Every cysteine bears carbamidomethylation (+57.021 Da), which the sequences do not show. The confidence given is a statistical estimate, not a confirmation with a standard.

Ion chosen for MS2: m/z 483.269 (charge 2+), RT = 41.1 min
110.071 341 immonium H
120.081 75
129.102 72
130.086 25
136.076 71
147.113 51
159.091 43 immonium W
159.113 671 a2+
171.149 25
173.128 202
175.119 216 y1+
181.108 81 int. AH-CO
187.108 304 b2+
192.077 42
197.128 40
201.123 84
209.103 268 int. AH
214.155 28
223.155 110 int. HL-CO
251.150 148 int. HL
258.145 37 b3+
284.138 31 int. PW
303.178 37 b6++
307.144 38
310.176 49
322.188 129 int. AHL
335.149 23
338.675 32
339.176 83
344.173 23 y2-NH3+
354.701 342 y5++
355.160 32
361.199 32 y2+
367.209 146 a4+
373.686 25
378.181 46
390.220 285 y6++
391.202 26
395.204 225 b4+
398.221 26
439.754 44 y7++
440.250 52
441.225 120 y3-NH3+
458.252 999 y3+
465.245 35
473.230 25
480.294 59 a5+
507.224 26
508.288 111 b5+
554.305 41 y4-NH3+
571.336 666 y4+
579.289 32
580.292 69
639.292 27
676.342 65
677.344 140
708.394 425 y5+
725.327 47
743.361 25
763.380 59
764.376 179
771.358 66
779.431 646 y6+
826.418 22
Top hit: SVAHLPWR (very high, 99%)
Calculated monoisotopic mass: 964.5243 Da; Cleavages seen: 7 of 7; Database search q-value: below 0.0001; Protein match: Putative lipid scramblase CLPTM1 (CLPTM1, O96005); Protein positions: 535-542; Observed mass: 964.523 Da

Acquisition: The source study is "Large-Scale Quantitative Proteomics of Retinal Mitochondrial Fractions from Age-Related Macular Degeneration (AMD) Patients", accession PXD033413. Taxonomy: Homo sapiens. Digestion: trypsin. Source instrument: Orbitrap Fusion Lumos.